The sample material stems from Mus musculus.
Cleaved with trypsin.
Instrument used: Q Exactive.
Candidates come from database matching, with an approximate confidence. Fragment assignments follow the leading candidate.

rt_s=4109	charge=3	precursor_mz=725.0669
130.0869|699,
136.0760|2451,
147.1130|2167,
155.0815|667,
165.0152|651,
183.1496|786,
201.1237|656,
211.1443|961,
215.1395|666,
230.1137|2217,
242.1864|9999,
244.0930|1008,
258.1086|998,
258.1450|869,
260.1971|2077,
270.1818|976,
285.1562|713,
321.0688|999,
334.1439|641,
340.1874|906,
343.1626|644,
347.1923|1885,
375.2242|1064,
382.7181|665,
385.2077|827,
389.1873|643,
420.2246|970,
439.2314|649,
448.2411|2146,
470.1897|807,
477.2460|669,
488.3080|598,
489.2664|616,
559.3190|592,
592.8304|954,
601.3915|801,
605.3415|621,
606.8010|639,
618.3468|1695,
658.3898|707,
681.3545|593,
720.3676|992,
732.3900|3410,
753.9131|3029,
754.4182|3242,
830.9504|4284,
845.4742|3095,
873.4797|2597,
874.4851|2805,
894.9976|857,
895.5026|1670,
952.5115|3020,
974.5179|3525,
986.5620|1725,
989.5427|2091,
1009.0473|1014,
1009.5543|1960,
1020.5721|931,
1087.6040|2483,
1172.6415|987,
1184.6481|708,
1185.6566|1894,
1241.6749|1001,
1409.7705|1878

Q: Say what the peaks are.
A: 147.1130 y1, 347.1923 y3, 448.2411 y4, 618.3468 y6, 732.3900 y7, 845.4742 y8, 974.5179 y9, 1087.6040 y10, 1184.6481 y11, 592.8304 y11^2+, 1241.6749 y12, 1409.7705 y14, 753.9131 y15^2+, 830.9504 y17^2+, 894.9976 y18^2+, 952.5115 y19^2+, 1009.0473 y20^2+, 270.1818 b2, 385.2077 b3, 382.7181 b7^2+, 989.5427 b10, 130.0869 y1-NH3, 258.1450 y2-H2O, 242.1864 a2, 155.0815 int. PG, 183.1496 int. PL-CO, 211.1443 int. PL, 215.1395 int. LT, 285.1562 int. ING, 340.1874 int. PLE, 420.2246 int. PGPPA, 477.2460 int. PGPPAG, 754.4182 y15^2+ iso1, 895.5026 y18^2+ iso1, 1009.5543 y20^2+ iso1

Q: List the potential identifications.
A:
1. [+57.0215]-VLDKPGPPAGPLEINGLTAEK, 85%
2. something else, 15%

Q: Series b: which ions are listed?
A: b2, b3, b7 and b10.

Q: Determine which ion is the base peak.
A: The ion a2 gives the peak at m/z 242.1864; it corresponds to the first 2 residues (VL), charge 1+, minus CO.